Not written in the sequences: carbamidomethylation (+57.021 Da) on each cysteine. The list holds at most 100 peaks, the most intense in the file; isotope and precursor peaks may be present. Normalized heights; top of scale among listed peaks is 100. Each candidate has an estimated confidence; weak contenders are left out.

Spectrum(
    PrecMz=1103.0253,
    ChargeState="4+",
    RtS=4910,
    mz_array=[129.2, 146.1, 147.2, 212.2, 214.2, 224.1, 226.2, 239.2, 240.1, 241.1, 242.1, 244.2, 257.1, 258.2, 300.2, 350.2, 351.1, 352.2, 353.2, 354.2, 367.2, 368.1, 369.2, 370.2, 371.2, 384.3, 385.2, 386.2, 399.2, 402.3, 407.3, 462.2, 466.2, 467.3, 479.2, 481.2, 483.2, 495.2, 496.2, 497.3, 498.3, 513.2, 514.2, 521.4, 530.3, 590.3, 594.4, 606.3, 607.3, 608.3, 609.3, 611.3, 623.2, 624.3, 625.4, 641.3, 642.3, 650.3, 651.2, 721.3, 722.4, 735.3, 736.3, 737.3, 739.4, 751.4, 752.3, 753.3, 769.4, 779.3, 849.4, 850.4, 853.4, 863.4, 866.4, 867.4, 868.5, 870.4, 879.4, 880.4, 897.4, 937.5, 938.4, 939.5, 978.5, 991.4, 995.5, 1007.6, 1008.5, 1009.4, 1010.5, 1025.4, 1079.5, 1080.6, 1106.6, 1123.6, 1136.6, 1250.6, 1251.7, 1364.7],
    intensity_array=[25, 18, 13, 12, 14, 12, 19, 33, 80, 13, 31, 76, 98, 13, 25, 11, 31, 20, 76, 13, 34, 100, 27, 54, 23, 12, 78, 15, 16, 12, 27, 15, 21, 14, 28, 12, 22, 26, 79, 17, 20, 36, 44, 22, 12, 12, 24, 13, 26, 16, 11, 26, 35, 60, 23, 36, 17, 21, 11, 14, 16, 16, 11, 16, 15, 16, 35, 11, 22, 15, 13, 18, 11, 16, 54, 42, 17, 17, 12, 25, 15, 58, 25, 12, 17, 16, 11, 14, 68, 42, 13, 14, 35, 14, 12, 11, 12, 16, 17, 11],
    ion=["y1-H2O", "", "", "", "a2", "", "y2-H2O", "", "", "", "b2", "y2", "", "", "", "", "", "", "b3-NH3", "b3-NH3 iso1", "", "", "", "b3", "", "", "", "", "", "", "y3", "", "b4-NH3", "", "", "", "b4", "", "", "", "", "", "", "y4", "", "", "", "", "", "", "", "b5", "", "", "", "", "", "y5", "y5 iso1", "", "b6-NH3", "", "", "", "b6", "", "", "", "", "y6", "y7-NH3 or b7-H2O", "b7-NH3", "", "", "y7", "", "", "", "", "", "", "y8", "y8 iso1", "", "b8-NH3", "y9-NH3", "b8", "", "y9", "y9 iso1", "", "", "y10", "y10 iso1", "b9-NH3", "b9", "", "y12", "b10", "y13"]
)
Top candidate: QLQLQQQQQQQQQQQQQQQQPSDVDNGNAAASEENYPK 0.99
Monoisotopic mass: 4408.0300 Da; Precursor error: +9.5 ppm; Share of listed intensity explained: 37%; Backbone bonds with an ion: 19 of 37; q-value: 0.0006; Order not shown by the fragments: Q1-L2, Q11-D25, G27-N28, P37-K38

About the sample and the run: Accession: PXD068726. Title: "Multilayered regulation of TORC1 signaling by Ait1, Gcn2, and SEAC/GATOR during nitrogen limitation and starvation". The specimen is from Saccharomyces cerevisiae. enzyme=trypsin. Instrument: Orbitrap Fusion Lumos. Fragments were measured at unit resolution, so match them within 0.5 m/z.